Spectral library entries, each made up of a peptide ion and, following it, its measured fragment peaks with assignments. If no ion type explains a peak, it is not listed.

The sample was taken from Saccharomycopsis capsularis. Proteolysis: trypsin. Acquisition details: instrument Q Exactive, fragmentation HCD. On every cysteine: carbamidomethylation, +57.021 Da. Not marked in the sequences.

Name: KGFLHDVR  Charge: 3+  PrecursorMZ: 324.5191
110.071 78 imm(H)
112.087 3 imm(R-NH3)
120.081 61 imm(F)
158.092 6 y1-NH3
169.097 9 b2-NH3
175.118 37 y1
177.102 31 internal GF-CO
186.123 3 b2
205.096 11 internal GF
223.154 3 internal LH-CO
251.150 14 internal LH
253.092 11 internal HD
257.160 5 y2-NH3
263.639 43 y4(2+)
274.186 100 y2
283.660 2 b5-NH3(2+)
316.165 15 b3-NH3
318.842 5 precursor-NH3(3+)
320.182 11 y5(2+)
366.176 3 internal LHD
390.216 5 b7-H2O(2+)
422.225 5 y7(2+)
429.247 2 b4-NH3
446.276 3 b4
526.272 23 y4
639.352 11 y5
Confidence: 0.99